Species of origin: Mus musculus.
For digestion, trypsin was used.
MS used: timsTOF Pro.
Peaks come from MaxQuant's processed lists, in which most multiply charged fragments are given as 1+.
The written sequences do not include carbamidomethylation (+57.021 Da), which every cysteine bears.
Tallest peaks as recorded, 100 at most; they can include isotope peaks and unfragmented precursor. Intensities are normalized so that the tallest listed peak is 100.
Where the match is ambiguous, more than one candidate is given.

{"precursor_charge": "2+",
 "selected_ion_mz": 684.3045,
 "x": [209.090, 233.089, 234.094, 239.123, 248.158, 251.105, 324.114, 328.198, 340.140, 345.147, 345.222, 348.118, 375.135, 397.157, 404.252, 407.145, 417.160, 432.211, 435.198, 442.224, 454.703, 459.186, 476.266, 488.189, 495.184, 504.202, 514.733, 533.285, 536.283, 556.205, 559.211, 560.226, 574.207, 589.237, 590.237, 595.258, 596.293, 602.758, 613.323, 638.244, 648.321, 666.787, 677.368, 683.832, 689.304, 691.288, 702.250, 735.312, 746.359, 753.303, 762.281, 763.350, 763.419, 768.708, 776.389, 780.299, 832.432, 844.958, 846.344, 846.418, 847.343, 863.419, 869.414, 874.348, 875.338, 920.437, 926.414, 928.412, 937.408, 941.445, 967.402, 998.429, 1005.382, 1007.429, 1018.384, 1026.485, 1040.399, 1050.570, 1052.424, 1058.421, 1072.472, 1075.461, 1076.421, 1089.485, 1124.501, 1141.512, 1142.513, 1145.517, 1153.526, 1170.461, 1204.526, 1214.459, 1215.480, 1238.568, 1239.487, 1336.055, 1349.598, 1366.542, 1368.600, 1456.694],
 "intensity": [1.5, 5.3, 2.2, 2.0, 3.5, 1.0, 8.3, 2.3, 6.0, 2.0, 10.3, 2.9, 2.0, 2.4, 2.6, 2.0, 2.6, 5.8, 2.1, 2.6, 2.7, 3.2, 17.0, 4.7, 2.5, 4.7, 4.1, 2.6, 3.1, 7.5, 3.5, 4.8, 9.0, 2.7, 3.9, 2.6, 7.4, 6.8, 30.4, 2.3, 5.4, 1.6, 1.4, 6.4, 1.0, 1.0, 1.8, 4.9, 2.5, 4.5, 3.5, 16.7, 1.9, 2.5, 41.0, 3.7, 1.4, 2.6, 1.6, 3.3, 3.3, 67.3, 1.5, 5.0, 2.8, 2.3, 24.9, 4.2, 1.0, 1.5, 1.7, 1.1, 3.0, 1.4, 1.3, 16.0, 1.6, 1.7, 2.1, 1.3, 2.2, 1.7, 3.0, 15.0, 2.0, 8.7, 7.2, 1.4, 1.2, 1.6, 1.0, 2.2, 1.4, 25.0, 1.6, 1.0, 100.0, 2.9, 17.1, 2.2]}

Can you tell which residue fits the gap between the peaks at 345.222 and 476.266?
The gap comes to 131.044. The residue that fits is methionine (M), residue mass 131.040.

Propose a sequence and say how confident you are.
* EPDYSYHMAVR, probability 0.99

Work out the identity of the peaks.
209.090 is b2-H2O; 251.105 is int YS; 328.198 is y3-NH3; 345.222 is y3; 432.211 is y7²⁺; 476.266 is y4; 596.293 is y5-NH3; 613.323 is y5; 776.389 is y6; 863.419 is y7; 874.348 is b7-H2O; 1005.382 is b8-H2O; 1026.485 is y8; 1076.421 is b9-H2O; 1141.512 is y9; 1142.513 is y9+i; 1238.568 is y10

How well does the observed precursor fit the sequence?
The error is -2.3 ppm relative to the theoretical m/z of 684.3061.

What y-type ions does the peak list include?
y3, y4, y5, y6, y7, y8, y9 and y10.

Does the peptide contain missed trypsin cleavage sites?
The peptide contains none.

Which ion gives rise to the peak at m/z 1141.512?
It is y9 at m/z 1141.512: the last 9 residues (DYSYHMAVR), charge 1+.